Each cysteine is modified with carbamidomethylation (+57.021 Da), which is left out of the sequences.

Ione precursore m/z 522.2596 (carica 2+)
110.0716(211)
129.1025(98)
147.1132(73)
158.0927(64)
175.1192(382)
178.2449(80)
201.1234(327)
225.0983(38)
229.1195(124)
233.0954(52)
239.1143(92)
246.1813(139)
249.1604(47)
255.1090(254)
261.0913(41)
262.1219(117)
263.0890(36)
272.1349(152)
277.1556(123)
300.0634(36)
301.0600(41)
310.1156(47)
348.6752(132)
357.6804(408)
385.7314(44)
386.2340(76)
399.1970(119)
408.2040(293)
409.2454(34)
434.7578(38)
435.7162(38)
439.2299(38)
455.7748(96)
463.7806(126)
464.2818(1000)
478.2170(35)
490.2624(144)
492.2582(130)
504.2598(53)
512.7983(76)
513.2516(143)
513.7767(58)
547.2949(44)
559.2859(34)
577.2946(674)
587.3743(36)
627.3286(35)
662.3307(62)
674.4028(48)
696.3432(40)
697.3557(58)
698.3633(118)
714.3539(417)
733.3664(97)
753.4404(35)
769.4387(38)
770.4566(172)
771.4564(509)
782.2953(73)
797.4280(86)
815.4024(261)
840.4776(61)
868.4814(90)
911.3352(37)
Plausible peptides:
1. DLTHSSVER [99%]
Molecular formula: C42H70N14O17; Error: +0.3 ppm; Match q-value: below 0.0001; Observed mass: 1042.505 Da; Residues the ladder does not order: D1-L2, S6-E8
Matched peaks:
110.0716(211) imm H
129.1025(98) none
147.1132(73) none
158.0927(64) y1-NH3
175.1192(382) y1
178.2449(80) none
201.1234(327) a2
225.0983(38) int(HS)
229.1195(124) b2
233.0954(52) none
239.1143(92) int(TH)
246.1813(139) none
249.1604(47) none
255.1090(254) none
261.0913(41) none
262.1219(117) none
263.0890(36) none
272.1349(152) none
277.1556(123) none
300.0634(36) none
301.0600(41) none
310.1156(47) none
348.6752(132) y6-H2O(2+)
357.6804(408) y6(2+)
385.7314(44) none
386.2340(76) none
399.1970(119) y7-H2O(2+)
408.2040(293) y7(2+)
409.2454(34) none
434.7578(38) none
435.7162(38) none
439.2299(38) int(LTHS)
455.7748(96) none
463.7806(126) none
464.2818(1000) none
478.2170(35) none
490.2624(144) y4
492.2582(130) none
504.2598(53) none
512.7983(76) none
513.2516(143) prec-H2O(2+)
513.7767(58) none
547.2949(44) none
559.2859(34) y5-H2O
577.2946(674) y5
587.3743(36) none
627.3286(35) none
662.3307(62) none
674.4028(48) none
696.3432(40) y6-H2O
697.3557(58) none
698.3633(118) none
714.3539(417) y6
733.3664(97) none
753.4404(35) none
769.4387(38) none
770.4566(172) none
771.4564(509) none
782.2953(73) none
797.4280(86) none
815.4024(261) y7
840.4776(61) none
868.4814(90) none
911.3352(37) none

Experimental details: organism=Moorella thermoacetica ATCC 39073. Proteolytic enzyme: trypsin. Instrument: Orbitrap Fusion Lumos, HCD.